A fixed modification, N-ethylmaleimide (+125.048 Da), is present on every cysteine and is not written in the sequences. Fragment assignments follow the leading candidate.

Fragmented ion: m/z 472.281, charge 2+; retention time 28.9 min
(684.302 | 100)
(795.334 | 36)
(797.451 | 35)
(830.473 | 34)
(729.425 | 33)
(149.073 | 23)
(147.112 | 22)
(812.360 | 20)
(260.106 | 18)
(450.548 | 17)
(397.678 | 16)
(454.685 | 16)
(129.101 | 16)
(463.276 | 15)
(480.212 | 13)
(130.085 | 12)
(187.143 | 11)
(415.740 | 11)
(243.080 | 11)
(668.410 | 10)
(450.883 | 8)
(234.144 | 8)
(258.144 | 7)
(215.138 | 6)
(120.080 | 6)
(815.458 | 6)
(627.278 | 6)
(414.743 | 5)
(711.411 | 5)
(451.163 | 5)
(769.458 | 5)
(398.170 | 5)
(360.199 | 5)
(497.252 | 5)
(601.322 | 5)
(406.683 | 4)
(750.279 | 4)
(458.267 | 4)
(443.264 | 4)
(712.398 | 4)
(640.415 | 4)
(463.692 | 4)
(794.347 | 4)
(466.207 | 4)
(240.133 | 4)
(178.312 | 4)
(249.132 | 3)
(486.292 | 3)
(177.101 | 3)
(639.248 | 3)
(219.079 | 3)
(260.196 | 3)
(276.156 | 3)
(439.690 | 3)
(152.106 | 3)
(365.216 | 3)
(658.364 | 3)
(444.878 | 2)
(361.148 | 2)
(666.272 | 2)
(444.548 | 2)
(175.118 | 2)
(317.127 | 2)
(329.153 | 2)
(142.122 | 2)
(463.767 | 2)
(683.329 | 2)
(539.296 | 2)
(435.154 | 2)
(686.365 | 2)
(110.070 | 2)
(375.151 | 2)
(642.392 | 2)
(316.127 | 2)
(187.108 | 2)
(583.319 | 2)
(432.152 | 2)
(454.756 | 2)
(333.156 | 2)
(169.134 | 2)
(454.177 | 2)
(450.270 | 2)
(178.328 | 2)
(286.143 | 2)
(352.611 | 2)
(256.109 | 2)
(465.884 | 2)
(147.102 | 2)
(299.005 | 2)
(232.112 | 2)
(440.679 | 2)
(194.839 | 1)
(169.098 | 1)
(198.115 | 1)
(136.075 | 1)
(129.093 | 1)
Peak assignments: y1 at 147.112 | y2 at 276.156 | y4 at 486.292 | y5 at 642.392 | y6 at 729.425 | y6^2 at 365.216 | y7 at 830.473 | y7^2 at 415.740 | b2 at 215.138 | b4 at 458.267 | b6 at 668.410 | b7 at 797.451 | y1-18 at 129.101 | y1-17 at 130.085 | y2-18 at 258.144 | y6-18 at 711.411 | y6-17 at 712.398 | a2 at 187.143 | a6 at 640.415 | a7 at 769.458 | precursor-18^2 at 463.276 | precursor-17^2 at 463.767
Peptide call: LTSRPLEK [99%]
Elemental formula: C41H74N12O13
Bond coverage: 6 of 7
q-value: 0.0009
Measured neutral mass: 942.547 Da

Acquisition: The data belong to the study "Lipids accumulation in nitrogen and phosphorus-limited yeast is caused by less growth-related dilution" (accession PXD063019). The study's record names Yarrowia lipolytica and Rhodotorula toruloides. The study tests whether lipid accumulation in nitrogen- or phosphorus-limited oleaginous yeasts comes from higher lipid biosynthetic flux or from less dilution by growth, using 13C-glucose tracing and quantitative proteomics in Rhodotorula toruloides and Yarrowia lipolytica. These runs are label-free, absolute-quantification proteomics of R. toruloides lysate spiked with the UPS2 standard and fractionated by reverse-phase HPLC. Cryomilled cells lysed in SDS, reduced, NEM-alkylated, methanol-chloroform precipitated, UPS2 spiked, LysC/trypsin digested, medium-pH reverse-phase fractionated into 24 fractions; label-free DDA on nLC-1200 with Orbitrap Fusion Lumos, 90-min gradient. Recorded for this sample: strain: IFO0880; material: cells; method: label-free data-dependent acquisition, Orbitrap Fusion Lumos. Peptides were produced with trypsin as the protease. MS/MS fragmentation: HCD.